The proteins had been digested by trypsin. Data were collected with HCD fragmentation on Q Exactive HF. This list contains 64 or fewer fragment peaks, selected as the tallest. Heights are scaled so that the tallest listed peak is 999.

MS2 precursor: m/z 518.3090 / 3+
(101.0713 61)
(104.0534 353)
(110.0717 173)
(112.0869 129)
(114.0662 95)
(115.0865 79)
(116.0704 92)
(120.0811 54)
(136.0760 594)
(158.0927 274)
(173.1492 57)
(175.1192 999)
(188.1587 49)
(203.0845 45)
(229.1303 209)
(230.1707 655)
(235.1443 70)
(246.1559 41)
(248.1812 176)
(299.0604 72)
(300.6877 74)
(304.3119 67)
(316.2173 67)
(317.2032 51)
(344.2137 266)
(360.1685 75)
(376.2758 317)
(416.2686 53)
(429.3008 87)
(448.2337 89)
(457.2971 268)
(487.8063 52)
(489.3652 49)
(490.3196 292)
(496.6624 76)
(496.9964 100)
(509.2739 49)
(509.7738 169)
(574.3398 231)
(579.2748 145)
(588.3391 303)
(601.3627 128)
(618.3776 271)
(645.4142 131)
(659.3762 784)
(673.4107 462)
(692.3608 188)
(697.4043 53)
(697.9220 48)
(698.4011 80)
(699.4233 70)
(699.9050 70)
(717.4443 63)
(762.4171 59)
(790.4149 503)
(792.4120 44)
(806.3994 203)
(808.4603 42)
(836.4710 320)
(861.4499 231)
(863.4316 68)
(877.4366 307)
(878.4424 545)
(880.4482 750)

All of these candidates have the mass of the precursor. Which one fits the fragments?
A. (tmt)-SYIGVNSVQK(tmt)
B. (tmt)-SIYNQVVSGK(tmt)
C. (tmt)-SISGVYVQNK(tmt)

The answer is C, (tmt)-SISGVYVQNK(tmt). b and y ions with a match: 2 for A, 2 for B and 8 for C.

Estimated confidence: near certain, 99%
Fragment matches: y_1 at 376.2758; y_2 at 490.3196; y_3 at 618.3776; y_4 at 717.4443; b_1 at 317.2032; b_4 at 574.3398; b_5 at 673.4107; b_6 at 836.4710; a_5 at 645.4142; immonium Q at 101.0713; immonium Y at 136.0760; cleaved tag at 230.1707
Probably co-isolated: (tmt)-NLMAMAR/2 at m/z 518.29, with y_1 at 175.1192; y_2 at 246.1559; y_4 at 448.2337; b_2 at 457.2971; y_5 at 579.2748; b_3 at 588.3391; b_4 at 659.3762; y_6 at 692.3608; b_5 at 790.4149; b_6 at 861.4499